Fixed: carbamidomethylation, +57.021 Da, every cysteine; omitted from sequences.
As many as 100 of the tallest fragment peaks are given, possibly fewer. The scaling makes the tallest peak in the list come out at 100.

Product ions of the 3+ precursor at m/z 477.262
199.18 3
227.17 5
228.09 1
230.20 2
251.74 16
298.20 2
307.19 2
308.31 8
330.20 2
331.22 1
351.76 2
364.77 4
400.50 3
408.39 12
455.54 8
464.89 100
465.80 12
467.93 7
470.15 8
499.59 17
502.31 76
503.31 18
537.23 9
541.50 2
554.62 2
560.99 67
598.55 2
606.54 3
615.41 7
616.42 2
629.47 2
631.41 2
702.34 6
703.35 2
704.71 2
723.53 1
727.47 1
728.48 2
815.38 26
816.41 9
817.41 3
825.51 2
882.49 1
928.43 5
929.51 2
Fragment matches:
502.31	y4
251.74	y4^2
615.41	y5 +I
308.31	y5^2
728.48	y6 +I
364.77	y6^2
400.50	y7^2 +A
702.34	b6
815.38	b7 +I
408.39	b7^2
928.43	b8 +I
464.89	b8^2
503.31	y4 13C
616.42	y5 13C
703.35	b6 13C
816.41	b7 13C
929.51	b8 13C
Likeliest peptide: VCEEIAIIPSK(carb)K
Reliability: unlikely
Competing matches: VCEEIAIIPSKK(carb) (unlikely)
The doubt is over which residue is modified.

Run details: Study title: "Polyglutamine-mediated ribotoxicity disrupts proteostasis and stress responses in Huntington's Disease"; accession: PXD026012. Organisms in this study: Homo sapiens and Mus musculus. Conditions of this sample: method: CID, ion trap MS/MS peak list (MaxQuant). Digest: trypsin. Fragments were measured at unit resolution, so match them within 0.5 m/z.